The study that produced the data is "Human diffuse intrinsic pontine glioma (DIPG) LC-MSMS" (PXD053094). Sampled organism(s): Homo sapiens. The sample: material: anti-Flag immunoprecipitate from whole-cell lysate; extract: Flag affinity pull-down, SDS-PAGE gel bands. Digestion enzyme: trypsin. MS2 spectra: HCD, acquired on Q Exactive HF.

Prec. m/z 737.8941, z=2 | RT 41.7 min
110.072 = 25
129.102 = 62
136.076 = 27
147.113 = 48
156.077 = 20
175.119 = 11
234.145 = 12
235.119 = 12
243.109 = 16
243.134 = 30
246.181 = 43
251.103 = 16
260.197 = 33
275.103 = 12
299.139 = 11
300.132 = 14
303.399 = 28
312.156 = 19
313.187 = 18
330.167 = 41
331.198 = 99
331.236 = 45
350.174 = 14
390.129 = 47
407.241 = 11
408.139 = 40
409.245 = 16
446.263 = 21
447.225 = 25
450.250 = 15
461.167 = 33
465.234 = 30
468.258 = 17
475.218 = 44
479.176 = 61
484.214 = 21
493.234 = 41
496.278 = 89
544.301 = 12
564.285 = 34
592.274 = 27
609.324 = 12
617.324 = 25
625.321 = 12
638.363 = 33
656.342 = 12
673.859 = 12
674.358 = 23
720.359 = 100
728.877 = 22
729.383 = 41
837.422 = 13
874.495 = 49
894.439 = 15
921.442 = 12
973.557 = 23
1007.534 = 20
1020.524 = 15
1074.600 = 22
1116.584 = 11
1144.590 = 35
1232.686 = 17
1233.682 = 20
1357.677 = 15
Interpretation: [+57.0215]-ANGTTVHVGIHPSK (confidence 85%)
Modifications: carbamidomethylation on the N-terminus
Calculated monoisotopic mass: 1473.7688 Da
Precursor error: +3.3 ppm
Explained intensity: 40%
Backbone bonds with an ion: 12 of 13
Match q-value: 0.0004
Neutral mass: 1473.774 Da
Order taken from the database: H7-V8
Peaks accounted for:
* 110.072 = imm H
* 129.102 = y1-H2O
* 147.113 = y1
* 234.145 = y2
* 243.109 = b2
* 300.132 = b3
* 313.187 = y3-H2O
* 331.198 = y3
* 407.241 = internal HVGI
* 450.250 = y4-H2O
* 468.258 = y4
* 484.214 = b5-H2O
* 564.285 = b11-NH3²⁺
* 638.363 = y6
* 673.859 = y13²⁺
* 728.877 = p-H2O²⁺
* 729.383 = p-NH3²⁺
* 837.422 = b8
* 874.495 = y8
* 894.439 = b9
* 973.557 = y9
* 1007.534 = b10
* 1074.600 = y10
* 1144.590 = b11
* 1232.686 = y12
* 1233.682 = y12 13C